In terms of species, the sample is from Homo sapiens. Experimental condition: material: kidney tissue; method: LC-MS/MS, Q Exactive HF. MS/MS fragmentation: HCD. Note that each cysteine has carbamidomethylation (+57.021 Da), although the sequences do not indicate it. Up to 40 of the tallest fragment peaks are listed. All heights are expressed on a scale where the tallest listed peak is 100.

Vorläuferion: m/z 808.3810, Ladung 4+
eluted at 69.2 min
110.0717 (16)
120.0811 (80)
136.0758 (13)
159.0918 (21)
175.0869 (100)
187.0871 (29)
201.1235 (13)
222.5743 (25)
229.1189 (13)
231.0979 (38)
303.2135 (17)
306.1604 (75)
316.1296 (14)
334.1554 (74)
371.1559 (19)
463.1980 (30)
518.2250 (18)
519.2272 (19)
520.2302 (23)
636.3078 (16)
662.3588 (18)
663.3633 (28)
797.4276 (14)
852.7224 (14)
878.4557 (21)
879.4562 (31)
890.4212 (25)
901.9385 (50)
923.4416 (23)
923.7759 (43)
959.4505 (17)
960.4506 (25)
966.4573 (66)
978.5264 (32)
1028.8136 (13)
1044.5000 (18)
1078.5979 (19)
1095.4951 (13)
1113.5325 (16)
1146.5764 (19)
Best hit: FWEVISDEHGIDPTGTYHGDSDLQ[Deamidated]LERI, probability 90%
Molecular formula: C143H208N36O50
Monoisotopic mass: 3229.4840 Da
Precursor mass error: +3.4 ppm
Bonds covered: 8 of 27
Stretches of unproven order: F1-W2, S6-H9, G10-I11, P13-H18, G19-I28
Ions assigned: 110.0717: immonium H; 120.0811: immonium F; 136.0758: immonium Y; 159.0918: immonium W; 201.1235: internal-IS; 229.1189: internal-EV; 306.1604: a2; 316.1296: internal-WE; 334.1554: b2; 371.1559: internal-DPTG; 463.1980: b3; 852.7224: y23+++; 890.4212: y24+++; 901.9385: y16++; 923.4416: y25+++; 923.7759: y25+++ 13C; 959.4505: y17++; 966.4573: y26+++; 1044.5000: y19++; 1146.5764: y10